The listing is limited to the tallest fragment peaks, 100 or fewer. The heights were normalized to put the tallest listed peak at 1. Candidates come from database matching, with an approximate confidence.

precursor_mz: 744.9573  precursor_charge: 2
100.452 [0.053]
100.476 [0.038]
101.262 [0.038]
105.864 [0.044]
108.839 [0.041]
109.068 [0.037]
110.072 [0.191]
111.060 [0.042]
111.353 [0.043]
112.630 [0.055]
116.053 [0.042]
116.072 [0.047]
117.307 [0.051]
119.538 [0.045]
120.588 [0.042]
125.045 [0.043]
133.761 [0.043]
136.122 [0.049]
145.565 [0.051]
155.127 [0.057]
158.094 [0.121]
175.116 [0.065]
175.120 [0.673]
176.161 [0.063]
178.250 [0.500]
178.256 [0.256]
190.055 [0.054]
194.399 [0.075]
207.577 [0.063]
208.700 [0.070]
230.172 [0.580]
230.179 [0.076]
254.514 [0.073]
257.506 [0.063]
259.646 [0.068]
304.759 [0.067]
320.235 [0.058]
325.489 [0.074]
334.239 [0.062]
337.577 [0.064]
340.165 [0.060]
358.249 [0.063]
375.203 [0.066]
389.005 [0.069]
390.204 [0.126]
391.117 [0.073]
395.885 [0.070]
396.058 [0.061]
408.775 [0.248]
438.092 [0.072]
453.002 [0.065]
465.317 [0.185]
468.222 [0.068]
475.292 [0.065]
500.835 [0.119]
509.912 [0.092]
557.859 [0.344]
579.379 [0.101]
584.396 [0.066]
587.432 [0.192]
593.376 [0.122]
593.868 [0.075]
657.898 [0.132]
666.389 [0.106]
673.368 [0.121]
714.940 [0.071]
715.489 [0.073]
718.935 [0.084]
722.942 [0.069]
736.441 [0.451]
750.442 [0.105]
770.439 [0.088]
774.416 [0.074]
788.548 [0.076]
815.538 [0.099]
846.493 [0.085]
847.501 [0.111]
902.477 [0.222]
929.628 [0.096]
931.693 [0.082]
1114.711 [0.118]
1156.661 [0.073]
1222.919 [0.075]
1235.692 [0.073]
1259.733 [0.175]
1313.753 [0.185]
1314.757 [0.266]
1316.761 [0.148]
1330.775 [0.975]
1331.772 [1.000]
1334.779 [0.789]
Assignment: [TMT6plex]-K[TMT6plex]QTLANAER, confident
Modifications: a TMT 6/10/11-plex tag on the N-terminus and a TMT 6/10/11-plex tag on K1; Precursor mass error: +11.7 ppm; Intensity explained: 30%; Bonds covered: 8 of 8; From protein: DNA mismatch repair protein MutS (mutS, Q24X61); Protein's organism: Desulfitobacterium hafniense
Ion assignments: 158.094 [y(1)-NH3] | 175.120 [y(1)] | 230.172 [cleaved tag] | 375.203 [y(3)] | 465.317 [b(4)++] | 500.835 [b(5)++] | 557.859 [b(6)++] | 587.432 [b(1)] | 593.376 [b(7)++] | 657.898 [b(8)++] | 673.368 [y(6)] | 715.489 [b(2)] | 736.441 [precursor-NH3++] | 774.416 [y(7)] | 788.548 [a(3)] | 902.477 [y(8)] | 929.628 [b(4)] | 1114.711 [b(6)]

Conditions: organism=Desulfitobacterium hafniense DCB-2. The sample: strain: DCB-2; material: cells; extract: OFF-Gel peptide fraction; fraction: 11. Enzymatic digestion was performed using trypsin. These are HCD spectra acquired on Orbitrap Fusion Lumos.